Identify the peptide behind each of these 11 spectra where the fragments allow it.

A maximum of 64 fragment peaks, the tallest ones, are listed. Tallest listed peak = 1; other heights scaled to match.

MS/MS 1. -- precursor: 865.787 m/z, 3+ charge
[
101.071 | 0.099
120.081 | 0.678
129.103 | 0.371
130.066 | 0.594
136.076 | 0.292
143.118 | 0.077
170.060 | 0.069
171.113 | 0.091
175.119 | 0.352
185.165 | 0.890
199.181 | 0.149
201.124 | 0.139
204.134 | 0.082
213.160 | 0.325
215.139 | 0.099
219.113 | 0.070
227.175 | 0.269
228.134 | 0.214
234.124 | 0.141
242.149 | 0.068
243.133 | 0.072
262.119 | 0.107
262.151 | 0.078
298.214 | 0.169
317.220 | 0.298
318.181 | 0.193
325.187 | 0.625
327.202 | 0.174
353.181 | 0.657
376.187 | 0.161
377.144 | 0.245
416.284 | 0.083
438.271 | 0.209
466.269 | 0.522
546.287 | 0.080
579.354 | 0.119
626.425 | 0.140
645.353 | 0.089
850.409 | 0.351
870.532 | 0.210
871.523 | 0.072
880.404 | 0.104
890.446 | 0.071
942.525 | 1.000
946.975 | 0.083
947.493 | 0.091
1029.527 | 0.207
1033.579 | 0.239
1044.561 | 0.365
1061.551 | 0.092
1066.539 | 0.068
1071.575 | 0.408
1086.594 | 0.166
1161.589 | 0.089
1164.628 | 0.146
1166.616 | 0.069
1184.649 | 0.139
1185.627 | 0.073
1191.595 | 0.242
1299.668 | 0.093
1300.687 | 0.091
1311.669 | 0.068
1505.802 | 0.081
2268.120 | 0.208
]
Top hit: VINFDLLC(cam)NPSHLEAMNPLVLGK with an M+1 precursor [99%]
Cleavages seen: 13 of 22; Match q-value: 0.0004; Taxon: Trypanosoma brucei
What each peak is: 942.525 y9, 185.165 a2, 120.081 Imm-F, 325.187 NPL internal, 1071.575 y10, 129.103 y1-H2O, 213.160 b2, 317.220 y3, 377.144 NFD internal, 1191.595 y21²⁺, 2268.120 y20, 327.202 b3, 376.187 FDL internal, 626.425 y6, 1184.649 y11, 946.975 y17²⁺, 416.284 y4, 204.134 y2, 1505.802 y14, 871.523 y8, 890.446 y16²⁺

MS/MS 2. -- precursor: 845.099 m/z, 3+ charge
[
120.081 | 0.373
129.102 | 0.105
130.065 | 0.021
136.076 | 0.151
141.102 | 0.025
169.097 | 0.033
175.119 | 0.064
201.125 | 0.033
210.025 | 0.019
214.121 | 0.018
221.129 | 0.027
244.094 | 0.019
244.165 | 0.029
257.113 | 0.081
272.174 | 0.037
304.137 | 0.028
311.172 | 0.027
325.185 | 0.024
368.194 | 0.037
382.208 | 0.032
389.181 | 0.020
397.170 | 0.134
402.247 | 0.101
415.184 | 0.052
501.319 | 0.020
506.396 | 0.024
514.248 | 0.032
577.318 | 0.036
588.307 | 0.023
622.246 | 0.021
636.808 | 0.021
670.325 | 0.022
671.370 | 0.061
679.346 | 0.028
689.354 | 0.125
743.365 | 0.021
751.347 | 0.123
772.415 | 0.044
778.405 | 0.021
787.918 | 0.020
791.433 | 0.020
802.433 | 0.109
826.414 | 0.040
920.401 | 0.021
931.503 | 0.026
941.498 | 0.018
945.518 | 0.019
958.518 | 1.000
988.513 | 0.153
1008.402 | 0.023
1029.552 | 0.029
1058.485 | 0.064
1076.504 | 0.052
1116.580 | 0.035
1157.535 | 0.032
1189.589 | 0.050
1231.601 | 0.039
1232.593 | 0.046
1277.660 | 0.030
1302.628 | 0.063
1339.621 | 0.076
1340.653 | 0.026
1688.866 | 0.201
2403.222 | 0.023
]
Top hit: (fo)-VETGVM(ox)KPGDVVTFAPANVTTEVK [30%]; else (fo)-VETGVMKP(ox)GDVVTFAPANVTTEVK [10%]
Too few site-determining ions to place the modification firmly.
What each peak is (top candidate): 958.518 y9, 120.081 Imm-F, 397.170 b4-H2O, 129.102 y1-H2O, 257.113 b2, 1058.485 b10, 415.184 b4, 772.415 y7-H2O, 577.318 y5, 169.097 AP internal, 201.125 VT internal, 514.248 b5, 1157.535 b11, 382.208 PANV internal, 1277.660 y12, 1029.552 y10, 679.346 b13²⁺, 1340.653 b13-NH3, 141.102 AP-CO internal, 670.325 b13-H2O²⁺, 941.498 y9-NH3

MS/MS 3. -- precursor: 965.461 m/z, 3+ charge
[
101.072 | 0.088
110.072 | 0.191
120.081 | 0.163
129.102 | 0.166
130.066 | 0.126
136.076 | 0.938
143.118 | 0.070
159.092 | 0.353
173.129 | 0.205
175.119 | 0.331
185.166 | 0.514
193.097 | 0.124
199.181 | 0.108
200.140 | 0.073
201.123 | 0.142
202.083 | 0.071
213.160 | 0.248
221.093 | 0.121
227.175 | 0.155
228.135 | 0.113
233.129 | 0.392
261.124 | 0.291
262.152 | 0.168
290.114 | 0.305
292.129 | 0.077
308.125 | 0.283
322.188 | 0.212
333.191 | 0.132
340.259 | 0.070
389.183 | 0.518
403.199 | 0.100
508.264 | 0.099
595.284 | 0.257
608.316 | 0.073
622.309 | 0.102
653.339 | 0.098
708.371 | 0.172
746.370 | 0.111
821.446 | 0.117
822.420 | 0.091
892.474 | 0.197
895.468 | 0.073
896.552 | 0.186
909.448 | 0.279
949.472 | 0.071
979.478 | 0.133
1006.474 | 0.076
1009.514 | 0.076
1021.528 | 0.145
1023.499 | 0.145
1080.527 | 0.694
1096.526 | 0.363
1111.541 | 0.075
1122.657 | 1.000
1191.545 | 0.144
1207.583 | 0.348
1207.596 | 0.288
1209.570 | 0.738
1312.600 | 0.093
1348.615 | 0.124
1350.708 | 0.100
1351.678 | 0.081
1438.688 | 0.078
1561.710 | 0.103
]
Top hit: ATEGHVLLAEADYSGGIEGNSSLNWFR with an M+1 precursor [99%]
Cleavages seen: 15 of 26; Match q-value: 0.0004; Taxon: Trypanosoma brucei
What each peak is: 136.076 Imm-Y, 1209.570 y10, 1080.527 y9, 185.166 VL-CO internal, 159.092 Imm-W, 175.119 y1, 290.114 YSG-H2O internal, 1207.596 b12, 308.125 YSG internal, 909.448 y7, 595.284 b6, 213.160 VL internal, 322.188 y2, 173.129 SL-CO internal, 892.474 b9, 110.072 Imm-H, 708.371 b7, 120.081 Imm-F, 227.175 LL internal, 1023.499 y8, 1021.528 b10, 1191.545 y10-H2O, 201.123 SL internal, 821.446 b8, 228.135 LN internal, 199.181 LL-CO internal, 622.309 y4, 403.199 y6-NH3²⁺, 508.264 y3, 822.420 y6, 1006.474 y8-NH3, 200.140 LN-CO internal, 202.083 NS internal

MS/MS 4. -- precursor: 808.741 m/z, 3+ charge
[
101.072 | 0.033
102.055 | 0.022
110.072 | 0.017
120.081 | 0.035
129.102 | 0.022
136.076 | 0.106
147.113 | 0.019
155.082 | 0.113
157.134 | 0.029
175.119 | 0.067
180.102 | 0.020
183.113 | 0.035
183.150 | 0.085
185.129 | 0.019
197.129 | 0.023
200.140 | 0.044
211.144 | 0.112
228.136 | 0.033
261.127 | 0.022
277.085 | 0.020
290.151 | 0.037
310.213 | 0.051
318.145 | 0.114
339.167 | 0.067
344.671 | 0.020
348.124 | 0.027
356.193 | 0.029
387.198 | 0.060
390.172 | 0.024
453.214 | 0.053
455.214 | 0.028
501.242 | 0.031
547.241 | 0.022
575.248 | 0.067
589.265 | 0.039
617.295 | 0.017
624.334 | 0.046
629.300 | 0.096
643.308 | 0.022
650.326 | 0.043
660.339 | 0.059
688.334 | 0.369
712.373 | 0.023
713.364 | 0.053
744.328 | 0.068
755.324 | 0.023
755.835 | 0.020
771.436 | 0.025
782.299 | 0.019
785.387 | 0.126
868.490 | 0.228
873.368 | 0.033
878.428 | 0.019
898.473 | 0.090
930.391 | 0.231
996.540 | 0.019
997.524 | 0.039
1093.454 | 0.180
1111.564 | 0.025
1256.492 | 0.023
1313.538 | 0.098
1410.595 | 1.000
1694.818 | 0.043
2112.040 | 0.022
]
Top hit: QVQLNFPLEDEN(deam)GAPTTTAHLK [85%]
Cleavages seen: 8 of 21; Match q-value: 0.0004; Taxon: Trypanosoma brucei
What each peak is: 868.490 y8, 339.167 b3-NH3, 713.364 b6-NH3, 200.140 a2, 1694.818 y16, 120.081 Imm-F, 101.072 a1, 228.136 b2, 356.193 b3, 771.436 y7, 1111.564 y11, 712.373 b6-H2O, 129.102 y1-H2O, 102.055 Imm-E, 147.113 y1, 996.540 y10, 110.072 Imm-H

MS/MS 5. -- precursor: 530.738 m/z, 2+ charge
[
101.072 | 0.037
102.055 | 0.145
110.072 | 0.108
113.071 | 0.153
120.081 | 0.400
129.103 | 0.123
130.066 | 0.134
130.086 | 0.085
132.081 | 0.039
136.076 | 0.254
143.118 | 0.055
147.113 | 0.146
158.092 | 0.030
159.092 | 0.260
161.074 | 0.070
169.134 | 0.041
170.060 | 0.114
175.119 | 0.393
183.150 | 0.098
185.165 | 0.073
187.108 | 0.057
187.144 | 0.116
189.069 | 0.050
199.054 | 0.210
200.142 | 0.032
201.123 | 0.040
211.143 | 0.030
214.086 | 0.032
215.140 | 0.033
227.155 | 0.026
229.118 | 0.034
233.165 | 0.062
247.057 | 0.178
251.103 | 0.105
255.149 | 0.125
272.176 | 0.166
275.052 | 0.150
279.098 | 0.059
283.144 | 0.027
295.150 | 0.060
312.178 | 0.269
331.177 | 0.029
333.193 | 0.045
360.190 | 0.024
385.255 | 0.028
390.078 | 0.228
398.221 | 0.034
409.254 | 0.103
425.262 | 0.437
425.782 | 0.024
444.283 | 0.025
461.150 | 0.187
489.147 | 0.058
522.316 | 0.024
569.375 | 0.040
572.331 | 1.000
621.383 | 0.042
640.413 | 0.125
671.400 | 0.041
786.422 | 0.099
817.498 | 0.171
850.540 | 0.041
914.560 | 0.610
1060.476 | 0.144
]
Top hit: C(pyrocam)MDVFLHR [70%]
What each peak is: 572.331 y4, 425.262 y3, 120.081 Imm-F, 175.119 y1, 312.178 y2, 390.078 b3, 461.150 a4, 247.057 a2, 275.052 b2, 1060.476 p, 110.072 Imm-H, 786.422 y6, 295.150 y2-NH3, 489.147 b4, 671.400 y5, 398.221 FLH internal, 158.092 y1-NH3

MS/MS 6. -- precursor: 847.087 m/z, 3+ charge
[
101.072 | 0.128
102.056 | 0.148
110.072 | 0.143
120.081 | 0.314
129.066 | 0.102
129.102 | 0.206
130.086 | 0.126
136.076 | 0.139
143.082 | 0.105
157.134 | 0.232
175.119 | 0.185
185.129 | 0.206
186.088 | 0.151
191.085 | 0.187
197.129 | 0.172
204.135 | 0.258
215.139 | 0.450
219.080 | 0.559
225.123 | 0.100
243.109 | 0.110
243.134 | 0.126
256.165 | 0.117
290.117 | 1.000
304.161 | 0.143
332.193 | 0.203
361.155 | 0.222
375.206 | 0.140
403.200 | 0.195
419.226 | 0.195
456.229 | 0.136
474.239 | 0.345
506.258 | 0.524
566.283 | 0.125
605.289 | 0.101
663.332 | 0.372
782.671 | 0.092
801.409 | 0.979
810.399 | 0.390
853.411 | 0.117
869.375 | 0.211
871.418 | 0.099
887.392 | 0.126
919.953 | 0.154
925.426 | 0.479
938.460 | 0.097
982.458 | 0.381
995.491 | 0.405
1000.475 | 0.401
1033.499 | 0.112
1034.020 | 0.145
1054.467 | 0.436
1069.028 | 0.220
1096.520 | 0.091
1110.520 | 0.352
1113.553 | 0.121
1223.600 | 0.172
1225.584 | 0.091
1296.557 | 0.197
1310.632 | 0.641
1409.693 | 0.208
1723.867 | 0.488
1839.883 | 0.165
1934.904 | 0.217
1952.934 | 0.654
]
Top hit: SMAIAINN(deam)SNLVSIDGHPVTAEER [60%]; else SMAIAINNSN(deam)LVSIDGHPVTAEER [30%]
Too few site-determining ions to place the modification firmly.
Taxon: Trypanosoma brucei
What each peak is (top candidate): 290.117 b3, 801.409 y7, 1952.934 y18, 1310.632 y12, 219.080 b2, 1723.867 y16, 995.491 y9, 810.399 y15-NH3²⁺, 1110.520 y10, 474.239 b5, 157.134 AI-CO internal, 1069.028 y20²⁺, 1934.904 y18-H2O, 1409.693 y13, 185.129 AI internal, 403.200 b4, 191.085 a2, 175.119 y1, 1223.600 y11, 197.129 PV internal, 919.953 y17²⁺, 102.056 Imm-E, 110.072 Imm-H, 304.161 y2, 375.206 a4, 456.229 b5-H2O, 256.165 AIA internal, 1033.499 y19²⁺, 605.289 y5, 938.460 y8

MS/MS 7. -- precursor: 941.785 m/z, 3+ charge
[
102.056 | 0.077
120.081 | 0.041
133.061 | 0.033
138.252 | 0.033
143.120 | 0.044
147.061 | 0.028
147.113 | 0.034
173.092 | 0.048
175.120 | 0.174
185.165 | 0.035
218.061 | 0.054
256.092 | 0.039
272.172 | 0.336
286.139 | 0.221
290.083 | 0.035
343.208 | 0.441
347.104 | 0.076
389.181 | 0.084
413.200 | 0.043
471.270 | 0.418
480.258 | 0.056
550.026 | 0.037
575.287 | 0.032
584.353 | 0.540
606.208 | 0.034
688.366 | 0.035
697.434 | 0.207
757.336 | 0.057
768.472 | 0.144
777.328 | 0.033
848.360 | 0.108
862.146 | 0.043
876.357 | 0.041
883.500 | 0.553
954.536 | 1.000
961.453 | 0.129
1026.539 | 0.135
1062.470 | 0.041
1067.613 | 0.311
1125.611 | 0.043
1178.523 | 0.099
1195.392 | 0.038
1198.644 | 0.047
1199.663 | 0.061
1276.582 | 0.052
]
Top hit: AVDLGM(ox)NMITDVGC(cam)EMIADALLQAPR with an M+3 precursor [55%]; else AVDLGMNM(ox)ITDVGC(cam)EMIADALLQAPR with an M+3 precursor [45%]
Too few site-determining ions to place the modification firmly.
Taxon: Trypanosoma brucei
What each peak is (top candidate): 954.536 y9, 883.500 y8, 584.353 y5, 343.208 y3, 471.270 y4, 272.172 y2, 1067.613 y10, 286.139 b3, 697.434 y6, 175.120 y1, 768.472 y7, 961.453 b9, 848.360 b8, 102.056 Imm-E, 347.104 GC(cam)E internal, 218.061 GC(cam) internal, 1276.582 b12, 1198.644 y11, 143.120 a2

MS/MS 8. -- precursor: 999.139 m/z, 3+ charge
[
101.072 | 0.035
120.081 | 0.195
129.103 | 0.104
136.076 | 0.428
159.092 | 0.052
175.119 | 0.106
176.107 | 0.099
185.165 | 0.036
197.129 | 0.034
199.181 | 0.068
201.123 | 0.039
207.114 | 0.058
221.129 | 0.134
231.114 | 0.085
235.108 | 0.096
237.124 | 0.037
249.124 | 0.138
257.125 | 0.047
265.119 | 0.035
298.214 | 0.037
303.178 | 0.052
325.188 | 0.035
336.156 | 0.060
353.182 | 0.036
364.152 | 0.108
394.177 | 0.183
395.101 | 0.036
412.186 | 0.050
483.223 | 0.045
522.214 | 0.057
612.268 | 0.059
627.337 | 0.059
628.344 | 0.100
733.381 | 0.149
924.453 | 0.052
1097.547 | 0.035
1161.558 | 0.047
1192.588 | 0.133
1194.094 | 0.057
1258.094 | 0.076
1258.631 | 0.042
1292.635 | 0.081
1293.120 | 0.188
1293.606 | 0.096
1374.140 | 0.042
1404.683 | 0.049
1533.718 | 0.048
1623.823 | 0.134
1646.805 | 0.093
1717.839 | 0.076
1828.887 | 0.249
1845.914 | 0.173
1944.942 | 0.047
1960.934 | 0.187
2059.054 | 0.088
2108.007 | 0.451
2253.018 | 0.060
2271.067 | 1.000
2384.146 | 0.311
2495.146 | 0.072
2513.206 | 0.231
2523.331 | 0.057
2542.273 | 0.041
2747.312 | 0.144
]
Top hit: FTYAEIYFDQAIEK(cam)HEGYPFWQR [35%]; else FTYAEIYFDQAIEKH(cam)EGYPFWQR [35%]
Too few site-determining ions to place the modification firmly.
What each peak is (top candidate): 2271.067 y17, 2108.007 y16, 136.076 Imm-Y, 2384.146 y18, 1828.887 y14-NH3, 2513.206 y19, 120.081 Imm-F, 1960.934 y15, 394.177 b3-H2O, 1845.914 y14, 733.381 y5, 2747.312 y21, 249.124 b2, 221.129 a2, 1192.588 y18²⁺, 364.152 YAE internal, 175.119 y1, 235.108 YA internal, 1646.805 y12, 231.114 b2-H2O, 1292.635 y20²⁺, 1717.839 y13, 2495.146 y19-H2O, 336.156 TYA internal, 2253.018 y17-H2O, 612.268 b5, 207.114 YA-CO internal, 159.092 Imm-W, 303.178 y2, 412.186 b3, 1404.683 y10, 1533.718 y11, 483.223 b4, 1374.140 y21²⁺, 237.124 TY-CO internal, 265.119 TY internal, 101.072 Imm-Q

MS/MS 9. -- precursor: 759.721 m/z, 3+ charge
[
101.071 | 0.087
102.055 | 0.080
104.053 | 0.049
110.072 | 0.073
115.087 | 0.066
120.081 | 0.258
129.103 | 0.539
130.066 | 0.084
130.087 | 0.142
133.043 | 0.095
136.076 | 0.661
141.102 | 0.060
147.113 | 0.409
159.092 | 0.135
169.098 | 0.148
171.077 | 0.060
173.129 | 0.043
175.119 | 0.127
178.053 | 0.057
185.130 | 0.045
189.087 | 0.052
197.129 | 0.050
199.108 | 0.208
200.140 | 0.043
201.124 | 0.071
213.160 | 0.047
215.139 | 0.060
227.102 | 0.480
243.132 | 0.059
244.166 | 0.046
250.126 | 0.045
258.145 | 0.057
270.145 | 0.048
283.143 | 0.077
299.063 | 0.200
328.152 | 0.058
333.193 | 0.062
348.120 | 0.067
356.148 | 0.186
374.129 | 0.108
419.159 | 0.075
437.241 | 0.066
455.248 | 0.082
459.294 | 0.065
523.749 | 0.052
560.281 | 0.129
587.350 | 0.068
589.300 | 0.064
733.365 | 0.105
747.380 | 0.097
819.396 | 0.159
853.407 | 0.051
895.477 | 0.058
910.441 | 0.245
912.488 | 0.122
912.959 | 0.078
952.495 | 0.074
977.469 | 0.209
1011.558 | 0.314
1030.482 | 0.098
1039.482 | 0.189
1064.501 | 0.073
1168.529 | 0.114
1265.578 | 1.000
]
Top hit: LKELEELGVPEEYC(cam)QALQK with an M+1 precursor [99%]
Cleavages seen: 9 of 18; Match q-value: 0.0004; Taxon: Trypanosoma brucei
What each peak is: 1265.578 y10, 136.076 Imm-Y, 129.103 y1-H2O, 227.102 PE internal, 147.113 y1, 1011.558 b9, 910.441 y7, 199.108 PE-CO internal, 1039.482 y8, 130.087 y1-NH3, 912.488 b8, 1168.529 y9, 747.380 y6, 133.043 Imm-C(cam), 101.071 Imm-Q, 102.055 Imm-E, 587.350 y5, 459.294 y4, 215.139 EL-CO internal, 243.132 EL internal, 895.477 b8-NH3, 258.145 y2-NH3, 197.129 VP internal

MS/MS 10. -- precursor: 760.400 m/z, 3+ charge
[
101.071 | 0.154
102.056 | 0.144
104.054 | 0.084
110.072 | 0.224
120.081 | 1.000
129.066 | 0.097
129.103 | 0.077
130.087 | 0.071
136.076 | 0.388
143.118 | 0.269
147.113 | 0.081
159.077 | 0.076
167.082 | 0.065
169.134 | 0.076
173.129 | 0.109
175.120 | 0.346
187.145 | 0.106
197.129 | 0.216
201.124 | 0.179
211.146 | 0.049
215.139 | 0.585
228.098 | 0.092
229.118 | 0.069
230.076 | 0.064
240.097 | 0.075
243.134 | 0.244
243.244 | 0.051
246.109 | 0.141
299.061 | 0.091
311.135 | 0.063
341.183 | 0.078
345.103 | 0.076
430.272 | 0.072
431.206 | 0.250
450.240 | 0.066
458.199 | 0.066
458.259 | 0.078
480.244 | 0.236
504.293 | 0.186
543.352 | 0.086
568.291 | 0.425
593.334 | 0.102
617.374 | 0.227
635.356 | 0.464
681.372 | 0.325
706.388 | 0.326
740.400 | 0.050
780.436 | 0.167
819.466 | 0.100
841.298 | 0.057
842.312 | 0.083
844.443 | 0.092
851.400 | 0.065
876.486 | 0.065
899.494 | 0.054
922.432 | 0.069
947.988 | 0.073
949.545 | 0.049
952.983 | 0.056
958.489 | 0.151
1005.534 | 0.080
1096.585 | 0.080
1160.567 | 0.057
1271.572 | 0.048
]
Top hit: TGSLVIEQAFATTNYIFM(ox)VR with an M+2 precursor [90%]
Cleavages seen: 10 of 19; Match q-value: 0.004; Taxon: Trypanosoma brucei
What each peak is: 120.081 Imm-F, 568.291 y4, 136.076 Imm-Y, 175.120 y1, 681.372 y5, 617.374 y5-CH4SO, 504.293 y4-CH4SO, 101.071 Imm-Q, 958.489 y7, 102.056 Imm-E, 246.109 b3, 844.443 y6, 228.098 b3-H2O, 104.054 Imm-M, 1096.585 y9-CH4SO, 341.183 b4-H2O, 458.259 b5, 159.077 b2, 1160.567 y9, 899.494 b9

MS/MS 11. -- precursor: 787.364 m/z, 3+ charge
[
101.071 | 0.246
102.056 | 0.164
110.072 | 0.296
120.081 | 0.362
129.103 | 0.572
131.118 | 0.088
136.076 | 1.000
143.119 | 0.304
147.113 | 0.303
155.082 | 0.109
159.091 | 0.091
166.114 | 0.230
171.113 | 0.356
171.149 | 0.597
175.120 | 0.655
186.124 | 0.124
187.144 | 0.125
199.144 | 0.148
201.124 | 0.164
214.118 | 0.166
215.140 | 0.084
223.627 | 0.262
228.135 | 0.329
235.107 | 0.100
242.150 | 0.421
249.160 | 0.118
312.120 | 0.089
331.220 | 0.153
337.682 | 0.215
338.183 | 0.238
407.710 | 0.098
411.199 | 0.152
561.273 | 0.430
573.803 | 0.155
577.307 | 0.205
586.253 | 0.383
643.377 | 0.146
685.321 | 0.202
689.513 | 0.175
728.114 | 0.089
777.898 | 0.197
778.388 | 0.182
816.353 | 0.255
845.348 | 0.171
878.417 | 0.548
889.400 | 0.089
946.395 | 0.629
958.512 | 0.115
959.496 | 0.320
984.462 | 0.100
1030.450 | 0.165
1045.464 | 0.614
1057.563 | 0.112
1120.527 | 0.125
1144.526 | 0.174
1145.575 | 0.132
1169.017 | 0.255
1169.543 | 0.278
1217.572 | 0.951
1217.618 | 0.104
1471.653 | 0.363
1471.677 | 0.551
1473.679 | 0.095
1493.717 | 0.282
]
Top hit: GLVQGC(cam)LC(cam)PETVVTC(cam)VGGHC(cam)R with an M+1 precursor [98%]
Cleavages seen: 10 of 20; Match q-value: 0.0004; Taxon: Trypanosoma brucei
What each peak is: 175.120 y1, 946.395 y8, 1045.464 y9, 1471.677 y13, 586.253 y5, 171.113 b2, 143.119 a2, 110.072 Imm-H, 816.353 y14²⁺, 101.071 Imm-Q, 685.321 y6, 1144.526 y10, 845.348 y7, 214.118 VGG internal, 102.056 Imm-E

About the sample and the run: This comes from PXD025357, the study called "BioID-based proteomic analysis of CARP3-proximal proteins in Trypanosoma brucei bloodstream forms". The biological material was derived from Trypanosoma brucei. Protease for the digest: trypsin. Data acquired on Q Exactive. Processing: isotope clusters collapsed and converted to charge 1; other peaks left as measured.